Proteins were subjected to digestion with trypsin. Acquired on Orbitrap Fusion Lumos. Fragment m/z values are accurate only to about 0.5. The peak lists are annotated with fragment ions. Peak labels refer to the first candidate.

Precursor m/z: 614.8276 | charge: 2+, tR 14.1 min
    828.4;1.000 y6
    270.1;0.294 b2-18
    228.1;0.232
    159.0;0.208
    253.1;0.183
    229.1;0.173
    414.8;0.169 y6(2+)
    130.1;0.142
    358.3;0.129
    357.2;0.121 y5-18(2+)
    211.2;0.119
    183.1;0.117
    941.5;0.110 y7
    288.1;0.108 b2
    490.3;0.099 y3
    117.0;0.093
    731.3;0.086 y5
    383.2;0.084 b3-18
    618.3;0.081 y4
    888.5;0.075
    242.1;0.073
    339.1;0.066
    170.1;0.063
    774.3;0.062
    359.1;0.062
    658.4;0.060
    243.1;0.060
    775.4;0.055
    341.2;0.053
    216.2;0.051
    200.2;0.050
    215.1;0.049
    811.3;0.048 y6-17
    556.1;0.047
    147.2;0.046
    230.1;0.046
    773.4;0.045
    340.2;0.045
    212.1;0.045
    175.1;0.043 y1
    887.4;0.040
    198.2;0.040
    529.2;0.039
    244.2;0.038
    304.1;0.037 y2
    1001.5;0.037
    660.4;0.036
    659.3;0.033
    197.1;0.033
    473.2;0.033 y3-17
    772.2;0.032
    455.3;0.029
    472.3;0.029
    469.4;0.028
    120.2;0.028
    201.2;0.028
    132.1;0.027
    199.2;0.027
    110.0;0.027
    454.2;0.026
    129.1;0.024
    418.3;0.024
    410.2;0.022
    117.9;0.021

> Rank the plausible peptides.
WTLPLQWER
Match confidence: almost certain, 99%

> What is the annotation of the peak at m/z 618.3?
Ion: y4. m/z: 618.3. Corresponds to the last 4 residues (QWER), charge 1+.

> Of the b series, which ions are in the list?
b2.